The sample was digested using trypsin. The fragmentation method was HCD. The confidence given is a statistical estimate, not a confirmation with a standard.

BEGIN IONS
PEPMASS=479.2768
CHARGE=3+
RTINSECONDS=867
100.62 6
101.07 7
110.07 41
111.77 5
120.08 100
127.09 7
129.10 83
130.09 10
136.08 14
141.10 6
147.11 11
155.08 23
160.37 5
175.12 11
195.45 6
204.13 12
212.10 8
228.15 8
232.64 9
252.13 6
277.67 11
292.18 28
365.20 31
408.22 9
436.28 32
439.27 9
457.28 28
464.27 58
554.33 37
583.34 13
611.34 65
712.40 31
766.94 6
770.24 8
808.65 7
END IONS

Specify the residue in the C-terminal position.
K (lysine).

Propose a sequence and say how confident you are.
ARHVFLTGPPGVGK
Conf.: 99%
Competing matches: none

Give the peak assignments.
immonium H 110.07; immonium F 120.08; int(GP-CO) 127.09; y1-H2O 129.10; y1-NH3 130.09; y1 147.11; int(GP) 155.08; y2 204.13; b2 228.15; b4²⁺ 232.64; y6²⁺ 277.67; b3 365.20; int(PPGVG) 408.22; a4 436.28; y5 457.28; b4 464.27; y6 554.33; a5 583.34; b5 611.34; y8 712.40

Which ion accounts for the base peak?
The peak at m/z 120.08 is the ion immonium F, which here means the immonium ion of phenylalanine.

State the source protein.
Cancer-related nucleoside-triphosphatase (NTPCR, Q9BSD7), residues 2 to 15.

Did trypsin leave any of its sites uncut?
Missed sites: 1, after R2.